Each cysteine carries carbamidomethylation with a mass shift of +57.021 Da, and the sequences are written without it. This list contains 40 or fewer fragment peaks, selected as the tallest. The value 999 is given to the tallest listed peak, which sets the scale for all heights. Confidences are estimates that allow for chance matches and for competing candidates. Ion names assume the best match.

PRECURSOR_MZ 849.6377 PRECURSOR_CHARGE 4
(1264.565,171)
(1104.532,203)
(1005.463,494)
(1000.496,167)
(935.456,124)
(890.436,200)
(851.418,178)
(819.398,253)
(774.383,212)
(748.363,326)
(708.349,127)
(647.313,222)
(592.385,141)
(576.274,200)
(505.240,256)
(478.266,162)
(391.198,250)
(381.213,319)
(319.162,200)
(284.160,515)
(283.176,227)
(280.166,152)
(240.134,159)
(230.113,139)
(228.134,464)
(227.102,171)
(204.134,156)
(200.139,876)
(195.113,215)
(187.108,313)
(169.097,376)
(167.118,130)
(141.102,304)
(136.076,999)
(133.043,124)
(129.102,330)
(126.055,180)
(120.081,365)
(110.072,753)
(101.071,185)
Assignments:
y2	204.13
y3	319.16
y4	505.24
y5	576.27
y6	647.31
y7	748.36
y8	819.40
y9	890.44
y10	1005.46
y11	1104.53
y12	1264.57
b2	228.13
b3	391.20
y1-H2O	129.10
y2-NH3	187.11
a2	200.14
int. PE	227.10
int. TQ	230.11
imm(Q)	101.07
imm(H)	110.07
imm(F)	120.08
imm(C(cam))	133.04
imm(Y)	136.08
Assignment: NLYTQFGHPELM(ox)TPETQQCVDAATAAWDGK
Chance of being right: 90%
Modified residues: oxidation on M12; Calculated mass: 3394.5234 Da; Precursor mass error: -0.5 ppm; Backbone bonds with an ion: 13 of 29; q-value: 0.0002; Observed mass: 3394.522 Da

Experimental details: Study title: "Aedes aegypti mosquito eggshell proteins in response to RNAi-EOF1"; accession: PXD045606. The sample was prepared from Aedes aegypti aegypti. Experimental condition: material: eggshell from mature ovarian follicles; extract: 6 M guanidine hydrochloride extraction, gel band; time: 4 days after blood meal. Digestion of the proteins employed trypsin. The instrument was Q Exactive Plus.